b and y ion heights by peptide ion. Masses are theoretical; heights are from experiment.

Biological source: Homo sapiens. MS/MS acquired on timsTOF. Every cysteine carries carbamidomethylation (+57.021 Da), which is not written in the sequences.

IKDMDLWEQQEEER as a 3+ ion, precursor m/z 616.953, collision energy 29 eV
```
304.162: 55% "y2"
345.656: 16% "y5(2+)"
357.213: 14% "b3"
358.686: 43% "b6(2+)"
409.686: 60% "y6(2+)"
433.204: 53% "y3"
451.726: 38% "b7(2+)"
474.207: 18% "y7(2+)"
488.254: 15% "b4"
516.247: 34% "b8(2+)"
562.247: 39% "y4"
567.247: 33% "y8(2+)"
580.276: 43% "b9(2+)"
603.281: 15% "b5"
644.306: 19% "b10(2+)"
690.305: 100% "y5"
708.827: 16% "b11(2+)"
716.365: 35% "b6"
804.336: 13% "y12(2+)"
818.364: 27% "y6"
868.383: 18% "y13(2+)"
902.444: 31% "b7"
947.406: 12% "y7"
1031.487: 30% "b8"
1159.545: 29% "b9"
```

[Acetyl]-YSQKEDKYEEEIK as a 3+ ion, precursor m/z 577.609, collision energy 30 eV
```
260.197: 53% "y2"
275.137: 54% "b4(2+)"
293.113: 50% "b2"
461.219: 90% "b7(2+)"
469.745: 87% "y7(2+)"
518.282: 85% "y4"
527.259: 100% "y8(2+)"
542.751: 45% "b8(2+)"
647.325: 46% "y5"
655.827: 49% "y10(2+)"
678.309: 29% "b5"
719.857: 50% "y11(2+)"
736.315: 51% "b11(2+)"
763.373: 31% "y12(2+)"
793.336: 22% "b6"
810.388: 92% "y6"
921.431: 41% "b7"
938.483: 45% "y7"
1084.495: 31% "b8"
1182.552: 31% "y9"
```

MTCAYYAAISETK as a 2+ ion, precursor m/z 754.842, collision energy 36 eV
```
464.163: 100% "b4"
464.235: 63% "y4"
577.319: 94% "y5"
648.356: 59% "y6"
719.393: 63% "y7"
882.457: 27% "y8"
932.364: 60% "b8"
1045.520: 79% "y9"
1116.557: 49% "y10"
1276.588: 24% "y11"
```

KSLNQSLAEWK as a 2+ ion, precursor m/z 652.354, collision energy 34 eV
```
333.192: 100% "y2"
462.235: 49% "y3"
533.272: 45% "y4"
571.320: 62% "b5"
646.356: 43% "y5"
658.352: 58% "b6"
733.388: 28% "y6"
771.436: 33% "b7"
842.473: 43% "b8"
861.446: 52% "y7"
971.516: 81% "b9"
975.489: 21% "y8"
1088.573: 28% "y9"
1157.595: 57% "b10"
1175.605: 27% "y10"
```

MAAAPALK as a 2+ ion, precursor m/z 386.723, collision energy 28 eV
```
274.122: 12% "b3"
331.234: 24% "y3"
345.159: 4% "b4"
428.287: 100% "y4"
442.212: 7% "b5"
499.324: 82% "y5"
```

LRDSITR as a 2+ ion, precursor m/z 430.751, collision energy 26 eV
```
385.219: 21% "b3"
389.251: 31% "y3"
472.251: 13% "b4"
476.283: 15% "y4"
585.336: 100% "b5"
591.310: 27% "y5"
686.383: 27% "b6"
```

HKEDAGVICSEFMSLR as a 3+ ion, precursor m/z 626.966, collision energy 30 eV
```
266.161: 6% "b2"
288.203: 18% "y2"
319.648: 19% "b6(2+)"
369.182: 24% "b7(2+)"
375.235: 11% "y3"
395.204: 11% "b3"
425.725: 23% "b8(2+)"
435.213: 15% "y7(2+)"
505.740: 49% "b9(2+)"
506.276: 29% "y4"
510.231: 9% "b4"
515.228: 4% "y8(2+)"
549.256: 16% "b10(2+)"
571.770: 12% "y9(2+)"
581.268: 10% "b5"
613.777: 29% "b11(2+)"
621.305: 10% "y10(2+)"
638.289: 40% "b6"
653.344: 73% "y5"
687.311: 41% "b12(2+)"
737.358: 100% "b7"
782.387: 27% "y6"
807.369: 6% "y14(2+)"
850.442: 75% "b8"
852.890: 18% "b15(2+)"
869.419: 5% "y7"
871.416: 16% "y15(2+)"
1010.472: 10% "b9"
1029.449: 53% "y8"
1097.504: 12% "b10"
1142.533: 16% "y9"
```

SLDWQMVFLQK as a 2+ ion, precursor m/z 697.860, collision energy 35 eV
```
275.171: 22% "y2"
316.150: 23% "b3"
388.255: 60% "y3"
502.230: 32% "b4"
535.324: 62% "y4"
630.288: 14% "b5"
634.392: 53% "y5"
761.329: 13% "b6"
765.433: 44% "y6"
860.397: 21% "b7"
893.491: 100% "y7"
1007.466: 13% "b8"
1079.571: 23% "y8"
1120.550: 6% "b9"
1194.598: 33% "y9"
1248.608: 10% "b10"
```

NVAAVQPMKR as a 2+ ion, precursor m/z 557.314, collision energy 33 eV
```
214.119: 38% "b2"
285.156: 87% "b3"
356.193: 54% "b4"
455.261: 30% "b5"
531.307: 100% "y4"
583.320: 24% "b6"
659.366: 68% "y5"
758.434: 57% "y6"
829.471: 79% "y7"
900.508: 90% "y8"
999.577: 47% "y9"
```

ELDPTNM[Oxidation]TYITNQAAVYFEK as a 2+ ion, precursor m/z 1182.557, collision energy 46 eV
```
423.224: 85% "y3"
586.287: 87% "y4"
670.304: 72% "b6"
756.393: 62% "y6"
918.387: 100% "b8"
1069.531: 63% "y9"
1170.579: 61% "y10"
1194.535: 82% "b10"
1283.663: 39% "y11"
```

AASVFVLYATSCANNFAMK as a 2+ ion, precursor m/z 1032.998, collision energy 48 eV
```
329.182: 58% "b4"
349.190: 83% "y3"
476.250: 74% "b5"
496.259: 77% "y4"
575.319: 59% "b6"
610.302: 50% "y5"
688.403: 55% "b7"
724.345: 57% "y6"
851.466: 91% "b8"
922.503: 34% "b9"
955.412: 68% "y8"
1023.551: 86% "b10"
1042.444: 43% "y9"
1143.492: 49% "y10"
1214.529: 100% "y11"
1377.593: 32% "y12"
1490.677: 44% "y13"
```